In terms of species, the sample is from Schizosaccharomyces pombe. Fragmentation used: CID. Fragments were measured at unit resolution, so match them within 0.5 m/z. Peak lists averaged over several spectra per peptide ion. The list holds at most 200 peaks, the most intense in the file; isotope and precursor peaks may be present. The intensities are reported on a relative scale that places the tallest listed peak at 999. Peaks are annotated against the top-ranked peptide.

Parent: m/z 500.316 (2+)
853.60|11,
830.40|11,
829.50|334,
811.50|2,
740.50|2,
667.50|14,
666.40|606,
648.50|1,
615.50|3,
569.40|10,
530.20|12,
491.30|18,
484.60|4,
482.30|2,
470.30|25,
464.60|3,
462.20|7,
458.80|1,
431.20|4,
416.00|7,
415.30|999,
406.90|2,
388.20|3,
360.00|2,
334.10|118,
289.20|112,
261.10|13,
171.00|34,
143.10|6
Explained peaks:
415.30	y7(2+)
666.40	y6
829.50	y7
334.10	b3
171.00	b2
470.30	y4
667.50	y6 M+1
830.40	y7 M+1
Ranking:
1. AVYPVPLLK | 99%
Calculated monoisotopic mass: 998.6165 Da | Species: Schizosaccharomyces pombe